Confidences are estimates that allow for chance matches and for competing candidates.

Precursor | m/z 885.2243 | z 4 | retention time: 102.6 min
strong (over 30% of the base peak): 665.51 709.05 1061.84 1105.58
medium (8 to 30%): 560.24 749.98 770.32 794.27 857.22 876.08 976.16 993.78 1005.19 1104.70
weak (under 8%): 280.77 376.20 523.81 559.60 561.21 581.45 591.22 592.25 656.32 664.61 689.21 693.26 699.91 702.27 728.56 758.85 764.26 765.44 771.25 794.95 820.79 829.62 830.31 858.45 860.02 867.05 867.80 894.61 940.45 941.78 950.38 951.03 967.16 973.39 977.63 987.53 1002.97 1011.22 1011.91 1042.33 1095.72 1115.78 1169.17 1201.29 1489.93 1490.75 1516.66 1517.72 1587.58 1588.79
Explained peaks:
376.20,y1+
523.81,y5++
560.24,y3+
561.21,y3+ M+1
591.22,b3+
592.25,b3+ M+1
665.51,y8++
689.21,y4+
709.05,y9++
749.98,b12-H2O++
765.44,y10++
794.27,b13++
876.08,b14++
894.61,y12++
940.45,b15++
951.03,y22+++
973.39,b7+
976.16,y13++
1005.19,b16++
1061.84,b17++
1104.70,b18++
1169.17,y17++
1489.93,b23++
1516.66,b12+
1517.72,b12+ M+1
ID: (tmt)-FTLPGDIDIDSIAYEELSPADK(tmt)EPSK(tmt)
Probability correct: 99%
Lower-ranked matches: nothing close
PTMs: a TMT 6/10/11-plex tag on the N-terminus, a TMT 6/10/11-plex tag on K22 and a TMT 6/10/11-plex tag on K26
Elemental formula: C151[13C]12H256N31[15N]3O52
Monoisotopic mass: 3536.8746 Da
Intensity explained: 66%
Backbone bonds with an ion: 15 of 25
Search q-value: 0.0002
Source protein: Neuroblastoma amplified sequence (Nbas, E9Q411)
Position in protein: 626-651
Residues the ladder does not order: F1-L3, G5-I7, D8-I9, D10-I12, P19-D21, P24-S25

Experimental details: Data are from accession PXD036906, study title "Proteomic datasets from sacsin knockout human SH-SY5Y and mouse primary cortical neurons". The sample was prepared from Mus musculus. The protein sample was treated with trypsin for digestion. The method of fragmentation was CID. Fragment m/z values are accurate only to about 0.5.